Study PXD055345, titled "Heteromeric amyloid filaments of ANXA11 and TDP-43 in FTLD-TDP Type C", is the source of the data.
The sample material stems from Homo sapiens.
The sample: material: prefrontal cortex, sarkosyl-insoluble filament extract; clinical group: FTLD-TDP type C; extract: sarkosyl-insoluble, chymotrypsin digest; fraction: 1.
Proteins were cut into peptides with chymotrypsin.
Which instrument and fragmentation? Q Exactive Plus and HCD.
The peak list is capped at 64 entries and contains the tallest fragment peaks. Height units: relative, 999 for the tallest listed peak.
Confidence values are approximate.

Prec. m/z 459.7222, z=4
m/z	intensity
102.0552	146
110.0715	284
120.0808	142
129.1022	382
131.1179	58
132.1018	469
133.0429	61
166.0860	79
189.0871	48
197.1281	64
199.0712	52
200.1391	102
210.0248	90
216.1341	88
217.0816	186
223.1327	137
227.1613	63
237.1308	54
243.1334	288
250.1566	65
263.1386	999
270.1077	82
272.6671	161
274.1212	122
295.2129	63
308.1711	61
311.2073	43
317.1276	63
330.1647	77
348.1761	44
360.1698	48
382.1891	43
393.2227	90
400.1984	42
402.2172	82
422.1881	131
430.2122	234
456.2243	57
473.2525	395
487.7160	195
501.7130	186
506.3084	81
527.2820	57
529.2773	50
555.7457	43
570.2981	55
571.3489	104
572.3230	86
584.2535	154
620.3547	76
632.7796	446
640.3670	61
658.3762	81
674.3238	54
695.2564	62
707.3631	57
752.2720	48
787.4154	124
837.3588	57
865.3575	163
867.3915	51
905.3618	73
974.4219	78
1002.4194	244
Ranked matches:
#1 AKLC[+57.0215]VPGDQC[+57.0215]HGLHPF: 99%
Mods: carbamidomethylation on C4 and carbamidomethylation on C10
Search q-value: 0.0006
What each peak is:
102.0552	146	unknown
110.0715	284	imm(H)
120.0808	142	imm(F)
129.1022	382	unknown
131.1179	58	unknown
132.1018	469	unknown
133.0429	61	imm(C(cam))
166.0860	79	y1
189.0871	48	unknown
197.1281	64	unknown
199.0712	52	unknown
200.1391	102	b2
210.0248	90	unknown
216.1341	88	unknown
217.0816	186	unknown
223.1327	137	unknown
227.1613	63	unknown
237.1308	54	b4(2+)
243.1334	288	unknown
250.1566	65	unknown
263.1386	999	y2
270.1077	82	internal PGD
272.6671	161	unknown
274.1212	122	unknown
295.2129	63	b3-H2O
308.1711	61	internal HGL
311.2073	43	unknown
317.1276	63	unknown
330.1647	77	unknown
348.1761	44	unknown
360.1698	48	unknown
382.1891	43	y3-H2O
393.2227	90	unknown
400.1984	42	y3
402.2172	82	internal KLC[+57.0215]
422.1881	131	y11(3+)
430.2122	234	unknown
456.2243	57	b4-NH3
473.2525	395	b4
487.7160	195	unknown
501.7130	186	unknown
506.3084	81	unknown
527.2820	57	unknown
529.2773	50	unknown
555.7457	43	y9(2+)
570.2981	55	y5
571.3489	104	unknown
572.3230	86	b5
584.2535	154	y10(2+)
620.3547	76	unknown
632.7796	446	y11(2+)
640.3670	61	unknown
658.3762	81	unknown
674.3238	54	unknown
695.2564	62	internal PGDQC[+57.0215]H
707.3631	57	y6
752.2720	48	unknown
787.4154	124	unknown
837.3588	57	unknown
865.3575	163	unknown
867.3915	51	y7
905.3618	73	unknown
974.4219	78	unknown
1002.4194	244	unknown